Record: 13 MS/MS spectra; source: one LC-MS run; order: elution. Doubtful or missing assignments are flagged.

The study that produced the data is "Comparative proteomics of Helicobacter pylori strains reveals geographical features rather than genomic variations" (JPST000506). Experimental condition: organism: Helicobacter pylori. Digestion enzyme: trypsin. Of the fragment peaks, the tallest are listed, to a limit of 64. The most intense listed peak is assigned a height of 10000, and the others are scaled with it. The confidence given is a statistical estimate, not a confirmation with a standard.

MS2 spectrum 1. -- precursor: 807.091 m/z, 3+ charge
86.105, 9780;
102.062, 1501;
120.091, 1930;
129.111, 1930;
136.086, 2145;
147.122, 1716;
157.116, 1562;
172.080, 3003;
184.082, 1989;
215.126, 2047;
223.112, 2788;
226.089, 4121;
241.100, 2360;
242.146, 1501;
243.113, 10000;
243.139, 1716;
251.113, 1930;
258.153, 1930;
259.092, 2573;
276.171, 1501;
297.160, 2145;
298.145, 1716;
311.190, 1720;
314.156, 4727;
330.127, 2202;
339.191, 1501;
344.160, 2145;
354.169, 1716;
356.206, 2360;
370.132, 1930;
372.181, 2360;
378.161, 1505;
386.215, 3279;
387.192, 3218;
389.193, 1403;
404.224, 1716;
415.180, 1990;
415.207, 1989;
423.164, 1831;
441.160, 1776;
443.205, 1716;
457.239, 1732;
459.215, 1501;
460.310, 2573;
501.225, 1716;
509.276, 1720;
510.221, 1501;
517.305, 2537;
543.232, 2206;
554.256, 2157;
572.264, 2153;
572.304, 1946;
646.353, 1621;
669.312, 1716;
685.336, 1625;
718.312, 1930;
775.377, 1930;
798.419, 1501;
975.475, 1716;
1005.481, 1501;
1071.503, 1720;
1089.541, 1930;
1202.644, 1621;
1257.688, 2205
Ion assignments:
  387.192 y3-17
  404.224 y3
  517.305 y4
  646.353 y5
  775.377 y6
  1005.481 b10
  1089.541 y9
  1202.644 y10
Match: GVISYATNQALVINSLEELQEK
Match probability: 90%
Calculated monoisotopic mass: 2418.2642 Da
Organism: Helicobacter pylori

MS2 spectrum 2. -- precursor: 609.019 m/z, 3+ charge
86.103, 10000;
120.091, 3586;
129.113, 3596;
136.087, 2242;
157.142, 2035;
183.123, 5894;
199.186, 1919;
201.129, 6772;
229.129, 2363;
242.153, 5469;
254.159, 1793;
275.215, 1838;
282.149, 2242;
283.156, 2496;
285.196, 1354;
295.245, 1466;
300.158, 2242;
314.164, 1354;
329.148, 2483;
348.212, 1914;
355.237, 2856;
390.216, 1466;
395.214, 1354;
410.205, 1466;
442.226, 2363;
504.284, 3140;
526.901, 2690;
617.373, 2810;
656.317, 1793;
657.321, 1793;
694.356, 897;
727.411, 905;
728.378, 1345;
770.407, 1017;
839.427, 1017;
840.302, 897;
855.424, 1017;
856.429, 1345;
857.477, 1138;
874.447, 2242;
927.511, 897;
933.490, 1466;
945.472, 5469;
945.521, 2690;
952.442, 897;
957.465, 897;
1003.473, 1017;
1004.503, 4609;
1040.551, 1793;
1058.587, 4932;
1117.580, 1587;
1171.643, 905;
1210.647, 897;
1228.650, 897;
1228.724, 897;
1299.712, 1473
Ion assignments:
  201.129 a2
  275.215 y2
  282.149 b3-18
  300.158 b3
  504.284 y5
  617.373 y6
  727.411 y7-18
  874.447 y8
  927.511 y9-18
  945.521 y9
  1058.587 y10
  1299.712 y13
Match: EVALLAGLIAEQLGGDKK
Match probability: 90%
Calculated monoisotopic mass: 1824.0357 Da
Organism: Helicobacter pylori

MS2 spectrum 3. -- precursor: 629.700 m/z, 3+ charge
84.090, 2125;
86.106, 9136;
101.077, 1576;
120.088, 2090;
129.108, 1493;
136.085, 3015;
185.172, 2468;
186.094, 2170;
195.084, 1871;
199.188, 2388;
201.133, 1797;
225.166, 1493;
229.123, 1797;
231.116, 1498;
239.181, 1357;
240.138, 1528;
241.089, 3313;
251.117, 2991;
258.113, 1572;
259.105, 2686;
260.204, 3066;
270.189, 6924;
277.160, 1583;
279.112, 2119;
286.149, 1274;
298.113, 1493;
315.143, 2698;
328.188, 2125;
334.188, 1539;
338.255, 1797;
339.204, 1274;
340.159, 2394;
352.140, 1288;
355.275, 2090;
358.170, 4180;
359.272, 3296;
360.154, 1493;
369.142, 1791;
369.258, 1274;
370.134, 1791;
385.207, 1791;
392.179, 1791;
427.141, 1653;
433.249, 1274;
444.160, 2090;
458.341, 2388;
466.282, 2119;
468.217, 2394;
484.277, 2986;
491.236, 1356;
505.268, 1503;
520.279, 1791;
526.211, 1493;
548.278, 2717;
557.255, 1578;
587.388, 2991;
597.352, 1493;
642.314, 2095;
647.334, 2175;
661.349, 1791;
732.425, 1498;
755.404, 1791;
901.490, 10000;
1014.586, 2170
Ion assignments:
  359.272 y3
  458.341 y4
  597.352 b6
  901.490 y8
  1014.586 y9
Match: IGVIVDYLIGQEEVVIK
Match probability: 90%
Calculated monoisotopic mass: 1886.0765 Da
Organism: Helicobacter pylori

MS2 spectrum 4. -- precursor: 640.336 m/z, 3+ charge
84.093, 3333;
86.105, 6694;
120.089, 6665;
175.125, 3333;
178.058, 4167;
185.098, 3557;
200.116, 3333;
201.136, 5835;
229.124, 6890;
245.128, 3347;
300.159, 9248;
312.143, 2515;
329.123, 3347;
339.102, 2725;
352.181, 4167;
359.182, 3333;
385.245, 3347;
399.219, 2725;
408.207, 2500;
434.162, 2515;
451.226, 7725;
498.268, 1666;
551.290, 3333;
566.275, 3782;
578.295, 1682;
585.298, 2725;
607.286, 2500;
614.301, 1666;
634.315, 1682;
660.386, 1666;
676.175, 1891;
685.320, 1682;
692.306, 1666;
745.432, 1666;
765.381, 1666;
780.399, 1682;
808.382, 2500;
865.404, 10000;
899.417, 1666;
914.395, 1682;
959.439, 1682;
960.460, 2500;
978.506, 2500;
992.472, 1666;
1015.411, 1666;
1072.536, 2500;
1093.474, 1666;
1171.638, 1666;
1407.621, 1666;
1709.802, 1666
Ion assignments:
  300.159 b3
  451.226 y3
  808.382 y6
  865.404 y7
  960.460 y8-18
  978.506 y8
Match: IDAIVPFNALGLEDFER
Match probability: 90%
Calculated monoisotopic mass: 1917.9836 Da
Organism: Helicobacter pylori

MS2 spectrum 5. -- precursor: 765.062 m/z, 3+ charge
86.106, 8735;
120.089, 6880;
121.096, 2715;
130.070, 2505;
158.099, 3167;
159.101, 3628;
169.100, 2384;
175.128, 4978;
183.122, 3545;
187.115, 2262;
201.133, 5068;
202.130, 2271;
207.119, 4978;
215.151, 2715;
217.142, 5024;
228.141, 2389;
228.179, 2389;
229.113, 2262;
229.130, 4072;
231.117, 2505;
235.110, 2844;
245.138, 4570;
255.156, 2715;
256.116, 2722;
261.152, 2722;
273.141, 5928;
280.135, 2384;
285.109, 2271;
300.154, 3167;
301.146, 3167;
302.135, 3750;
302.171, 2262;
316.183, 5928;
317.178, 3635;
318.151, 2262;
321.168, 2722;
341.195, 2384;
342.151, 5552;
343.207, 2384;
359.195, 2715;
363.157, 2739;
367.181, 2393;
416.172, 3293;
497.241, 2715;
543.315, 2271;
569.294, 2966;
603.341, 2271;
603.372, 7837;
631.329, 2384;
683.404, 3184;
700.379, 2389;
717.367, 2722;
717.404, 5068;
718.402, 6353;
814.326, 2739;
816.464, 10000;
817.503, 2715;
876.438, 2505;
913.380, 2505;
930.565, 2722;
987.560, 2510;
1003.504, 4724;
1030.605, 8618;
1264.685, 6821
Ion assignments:
  497.241 b5-18
  603.372 y5
  700.379 y6-17
  717.404 y6
  814.326 b8-17
  816.464 y7
  913.380 b9-17
  1030.605 y9
  1264.685 y11
Match: LNSAEDNSVVSFTLVNPFALR
Match probability: 90%
Calculated monoisotopic mass: 2292.1750 Da
Organism: Helicobacter pylori

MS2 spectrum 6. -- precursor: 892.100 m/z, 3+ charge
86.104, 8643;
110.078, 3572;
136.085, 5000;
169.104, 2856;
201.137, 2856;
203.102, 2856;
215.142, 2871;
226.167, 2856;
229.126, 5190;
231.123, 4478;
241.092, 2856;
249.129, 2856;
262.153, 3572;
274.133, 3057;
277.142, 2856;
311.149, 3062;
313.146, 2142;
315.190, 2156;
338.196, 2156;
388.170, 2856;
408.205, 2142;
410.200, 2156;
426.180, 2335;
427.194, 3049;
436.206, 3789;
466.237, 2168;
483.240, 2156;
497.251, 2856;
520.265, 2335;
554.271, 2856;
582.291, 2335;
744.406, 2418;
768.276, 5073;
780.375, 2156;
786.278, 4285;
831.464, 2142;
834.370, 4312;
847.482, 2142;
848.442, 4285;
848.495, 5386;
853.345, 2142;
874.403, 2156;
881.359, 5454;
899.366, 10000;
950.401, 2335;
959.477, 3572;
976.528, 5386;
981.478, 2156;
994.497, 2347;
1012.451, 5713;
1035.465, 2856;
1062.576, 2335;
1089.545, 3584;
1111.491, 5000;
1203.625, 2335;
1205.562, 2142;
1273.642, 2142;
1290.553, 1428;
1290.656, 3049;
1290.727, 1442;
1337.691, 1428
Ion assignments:
  203.102 a2
  768.276 b7-18
  786.278 b7
  848.442 y7
  881.359 b8-18
  899.366 b8
  959.477 y8-17
  976.528 y8
  1012.451 b9
  1111.491 b10
  1203.625 y10
  1273.642 y11-17
  1290.656 y11
Match: ETSTHDDILVC(cam)LSNLQEFNVALR
Match probability: 90%
Calculated monoisotopic mass: 2673.3068 Da
Organism: Helicobacter pylori

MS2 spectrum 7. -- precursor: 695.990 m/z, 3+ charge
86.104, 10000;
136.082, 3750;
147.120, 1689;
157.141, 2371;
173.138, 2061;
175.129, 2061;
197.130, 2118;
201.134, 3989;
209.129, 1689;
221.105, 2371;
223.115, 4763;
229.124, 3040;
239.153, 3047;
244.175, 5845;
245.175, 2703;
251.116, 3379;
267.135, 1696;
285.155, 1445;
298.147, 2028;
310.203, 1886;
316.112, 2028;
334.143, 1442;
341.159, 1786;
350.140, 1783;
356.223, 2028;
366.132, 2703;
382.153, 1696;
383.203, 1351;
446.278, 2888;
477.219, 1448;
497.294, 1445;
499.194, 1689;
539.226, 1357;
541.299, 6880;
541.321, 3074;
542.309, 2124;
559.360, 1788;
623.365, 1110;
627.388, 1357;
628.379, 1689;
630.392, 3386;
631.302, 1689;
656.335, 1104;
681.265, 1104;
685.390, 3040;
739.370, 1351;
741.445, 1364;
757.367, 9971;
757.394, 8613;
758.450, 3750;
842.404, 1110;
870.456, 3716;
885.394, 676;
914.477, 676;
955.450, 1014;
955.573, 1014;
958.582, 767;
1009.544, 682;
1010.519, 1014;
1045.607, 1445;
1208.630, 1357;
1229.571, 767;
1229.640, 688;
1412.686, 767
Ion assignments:
  366.132 b3
  446.278 y4
  559.360 y5
  630.392 y6
  758.450 y7
  958.582 y9
  1045.607 y10
Match: SYDMSYMYSSLQAISAIR
Match probability: 90%
Calculated monoisotopic mass: 2084.9547 Da

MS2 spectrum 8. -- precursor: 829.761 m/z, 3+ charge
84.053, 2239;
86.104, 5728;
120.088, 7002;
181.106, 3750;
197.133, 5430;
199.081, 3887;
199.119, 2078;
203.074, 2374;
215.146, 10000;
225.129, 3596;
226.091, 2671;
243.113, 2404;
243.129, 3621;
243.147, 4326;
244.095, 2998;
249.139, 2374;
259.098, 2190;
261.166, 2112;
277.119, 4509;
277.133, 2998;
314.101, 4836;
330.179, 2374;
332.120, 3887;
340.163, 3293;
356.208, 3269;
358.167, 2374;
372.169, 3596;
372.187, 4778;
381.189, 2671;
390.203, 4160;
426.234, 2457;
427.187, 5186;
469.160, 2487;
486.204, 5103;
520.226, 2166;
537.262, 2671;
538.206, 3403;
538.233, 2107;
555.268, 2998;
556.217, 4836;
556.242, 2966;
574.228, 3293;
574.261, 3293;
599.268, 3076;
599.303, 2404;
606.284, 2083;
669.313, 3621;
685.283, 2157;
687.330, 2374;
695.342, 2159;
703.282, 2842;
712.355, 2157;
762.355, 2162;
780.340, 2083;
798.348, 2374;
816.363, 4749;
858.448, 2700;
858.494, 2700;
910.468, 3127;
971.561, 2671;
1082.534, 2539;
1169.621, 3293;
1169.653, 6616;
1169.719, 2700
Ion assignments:
  243.129 b2
  358.167 b3
  427.187 b4-18
  556.217 b5-18
  574.228 b5
  669.313 b6-18
  687.330 b6
  798.348 b7-18
  816.363 b7
  971.561 y8
  1169.653 y10
Match: EIDSEIELFEIPTINENQIIK
Match probability: 90%
Calculated monoisotopic mass: 2486.2792 Da
Organism: Helicobacter pylori

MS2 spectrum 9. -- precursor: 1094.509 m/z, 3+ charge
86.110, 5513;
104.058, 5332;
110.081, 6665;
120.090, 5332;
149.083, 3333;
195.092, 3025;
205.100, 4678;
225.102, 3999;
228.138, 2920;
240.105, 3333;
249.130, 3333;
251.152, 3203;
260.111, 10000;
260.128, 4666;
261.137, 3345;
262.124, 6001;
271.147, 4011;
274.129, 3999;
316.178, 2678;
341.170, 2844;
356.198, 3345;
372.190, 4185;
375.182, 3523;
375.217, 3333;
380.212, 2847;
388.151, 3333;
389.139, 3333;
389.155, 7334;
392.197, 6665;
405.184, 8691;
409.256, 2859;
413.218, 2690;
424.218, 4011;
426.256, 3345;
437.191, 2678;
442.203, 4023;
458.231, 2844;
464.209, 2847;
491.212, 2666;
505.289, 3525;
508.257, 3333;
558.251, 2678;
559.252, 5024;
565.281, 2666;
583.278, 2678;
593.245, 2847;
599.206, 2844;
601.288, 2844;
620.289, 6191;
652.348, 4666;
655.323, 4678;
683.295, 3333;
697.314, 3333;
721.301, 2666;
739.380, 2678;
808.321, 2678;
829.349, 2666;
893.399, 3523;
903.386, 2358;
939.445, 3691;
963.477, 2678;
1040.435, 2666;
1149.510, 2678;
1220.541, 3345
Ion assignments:
  260.111 b2
  389.155 b3
  392.197 y3
  505.289 y4
  652.348 y5
  739.380 y6
  893.399 b8-17
  963.477 y8
Match: MQEFLGFGVVGNFAGHLEQAGESHSFINMK
Match probability: 60%

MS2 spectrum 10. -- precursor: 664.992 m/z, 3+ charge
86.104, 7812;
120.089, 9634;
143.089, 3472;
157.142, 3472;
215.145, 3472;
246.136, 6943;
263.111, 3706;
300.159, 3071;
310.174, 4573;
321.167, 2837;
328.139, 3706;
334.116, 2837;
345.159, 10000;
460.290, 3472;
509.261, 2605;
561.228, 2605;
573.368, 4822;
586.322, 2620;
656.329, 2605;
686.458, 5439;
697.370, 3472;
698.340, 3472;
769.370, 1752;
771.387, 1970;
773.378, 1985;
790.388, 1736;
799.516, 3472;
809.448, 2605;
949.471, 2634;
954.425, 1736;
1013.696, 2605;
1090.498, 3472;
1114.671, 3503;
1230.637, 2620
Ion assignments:
  310.174 y2
  345.159 b3
  656.329 y5
  790.388 b7
  1090.498 y9
Match: C(cam)LALFNALTSMDFQAYK
Match probability: 90%
Calculated monoisotopic mass: 1991.9485 Da
Organism: Helicobacter pylori

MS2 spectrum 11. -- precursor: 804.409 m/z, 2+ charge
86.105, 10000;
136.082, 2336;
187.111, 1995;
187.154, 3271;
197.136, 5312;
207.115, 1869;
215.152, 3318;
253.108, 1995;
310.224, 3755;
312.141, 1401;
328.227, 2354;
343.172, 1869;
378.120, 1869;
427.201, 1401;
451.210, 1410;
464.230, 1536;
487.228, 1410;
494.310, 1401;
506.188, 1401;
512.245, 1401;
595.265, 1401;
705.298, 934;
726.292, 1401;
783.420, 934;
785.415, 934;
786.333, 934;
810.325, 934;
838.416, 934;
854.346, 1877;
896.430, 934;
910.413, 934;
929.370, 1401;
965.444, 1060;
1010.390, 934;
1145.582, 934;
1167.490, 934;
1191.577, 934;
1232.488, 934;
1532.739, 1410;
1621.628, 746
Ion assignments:
  328.227 b3
  595.265 y5
  726.292 y6
  854.346 y8
Match: ITLIVDVGAMMDMAK
Match probability: 90%
Calculated monoisotopic mass: 1606.8133 Da
Organism: Helicobacter pylori

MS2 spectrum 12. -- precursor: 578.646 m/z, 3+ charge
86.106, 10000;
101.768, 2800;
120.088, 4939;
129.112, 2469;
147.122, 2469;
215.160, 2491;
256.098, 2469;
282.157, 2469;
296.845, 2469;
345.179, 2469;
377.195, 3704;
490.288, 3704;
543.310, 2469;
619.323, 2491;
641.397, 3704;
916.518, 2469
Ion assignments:
  377.195 y3
  490.288 y4
  619.323 y5
  916.518 y8
Match: MNLAM(ox)QLLALEIAMR
Match probability: 55%
Alternatives: M(ox)NLAMQLLALEIAMR, probability 30%
Same sequence; the site is what is uncertain.
Organism: Helicobacter pylori

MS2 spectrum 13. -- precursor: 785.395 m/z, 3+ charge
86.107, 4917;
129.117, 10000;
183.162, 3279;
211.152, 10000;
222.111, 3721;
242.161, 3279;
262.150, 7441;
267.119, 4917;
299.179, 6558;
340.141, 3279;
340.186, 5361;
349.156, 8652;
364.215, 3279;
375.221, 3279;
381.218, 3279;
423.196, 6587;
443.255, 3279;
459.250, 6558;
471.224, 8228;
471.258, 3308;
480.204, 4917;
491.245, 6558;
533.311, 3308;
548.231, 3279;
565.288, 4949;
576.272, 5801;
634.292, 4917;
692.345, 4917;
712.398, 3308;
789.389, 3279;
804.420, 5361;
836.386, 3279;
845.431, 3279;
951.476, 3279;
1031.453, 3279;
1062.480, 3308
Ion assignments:
  267.119 a2
  375.221 y3
  471.258 y4-18
  692.345 b6
  789.389 b7
  804.420 y7
  951.476 y8
Match: MYQGIVPIEMLQFDISNLKD
Match probability: 90%
Calculated monoisotopic mass: 2353.1698 Da